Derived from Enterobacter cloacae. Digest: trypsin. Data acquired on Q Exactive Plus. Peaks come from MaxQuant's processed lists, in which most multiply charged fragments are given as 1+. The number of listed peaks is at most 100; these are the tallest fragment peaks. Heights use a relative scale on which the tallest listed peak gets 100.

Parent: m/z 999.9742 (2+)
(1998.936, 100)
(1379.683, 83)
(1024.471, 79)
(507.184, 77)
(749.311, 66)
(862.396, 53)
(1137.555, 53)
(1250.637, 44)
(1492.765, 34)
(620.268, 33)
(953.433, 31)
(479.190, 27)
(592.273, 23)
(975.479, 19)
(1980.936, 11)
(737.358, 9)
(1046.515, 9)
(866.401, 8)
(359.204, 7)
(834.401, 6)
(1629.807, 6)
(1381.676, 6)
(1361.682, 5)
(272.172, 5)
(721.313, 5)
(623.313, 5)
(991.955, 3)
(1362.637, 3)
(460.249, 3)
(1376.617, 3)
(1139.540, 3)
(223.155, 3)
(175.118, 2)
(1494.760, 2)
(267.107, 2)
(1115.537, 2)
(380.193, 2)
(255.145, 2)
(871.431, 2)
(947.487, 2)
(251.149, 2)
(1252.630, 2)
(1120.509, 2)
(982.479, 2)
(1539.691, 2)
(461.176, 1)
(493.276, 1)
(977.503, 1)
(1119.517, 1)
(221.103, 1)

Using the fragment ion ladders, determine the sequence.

From precursor m/z 999.9742 and charge 2+, the neutral mass comes to 1997.934 Da.

y series from the C-terminal end, starting value H2O + H+ (19.018):
y1 175.118: +156.100 = R
y2 272.172: +97.054 = P
y3 359.204: +87.032 = S
y4 460.249: +101.045 = T
y5 623.313: +163.064 = Y
y6 737.358: +114.045 = N
y7 866.401: +129.043 = E
y8 953.433: +87.032 = S
y9 1024.471: +71.038 = A
y10 1137.555: +113.084 = L/I
y11 1250.637: +113.082 = L/I
y12 1379.683: +129.046 = E
y13 1492.765: +113.082 = L/I
The whole peptide (MH+) lies 506.18 above the last y ion, matching unidentified residues

b ions in order from the N-terminus, measured from a proton (1.007):
b ion 507.184: +506.177 = unidentified residues
b ion 620.268: +113.084 = L/I
b ion 749.311: +129.043 = E
b ion 862.396: +113.085 = L/I
b ion 975.479: +113.083 = L/I
b ion 1046.515: +71.036 = A
b ion 1539.691: +493.176 = unidentified residues

Putting the steps together: [506.177 Da]LELLASENYTSPR. This is not a full sequence. Each L may be isoleucine.

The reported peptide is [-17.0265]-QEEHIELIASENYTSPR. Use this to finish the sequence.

506.177: [-17.0265]-QEEH, 506.176 by calculation
Calculated mass 1997.933 Da; observed 1997.934 Da.

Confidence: high, 99%
Fragment annotation:
y1 175.12
y2 272.17
y3 359.20
y4 460.25
y5 623.31
y6 737.36
y7 866.40
y8 953.43
y9 1024.47
y10 1137.56
y11 1250.64
y12 1379.68
y13 1492.77
b4 507.18
b5 620.27
b6 749.31
b7 862.40
b8 975.48
b9 1046.52
b13 1539.69
y2-NH3 255.15
y12-H2O 1361.68
y15-NH3++ 871.43
b10-H2O 1115.54
a4 479.19
a5 592.27
a6 721.31
a7 834.40
a8 947.49
precursor 1998.94
internal HI-CO 223.16
internal HI 251.15
internal EH 267.11
internal EHI 380.19
internal HIEL 493.28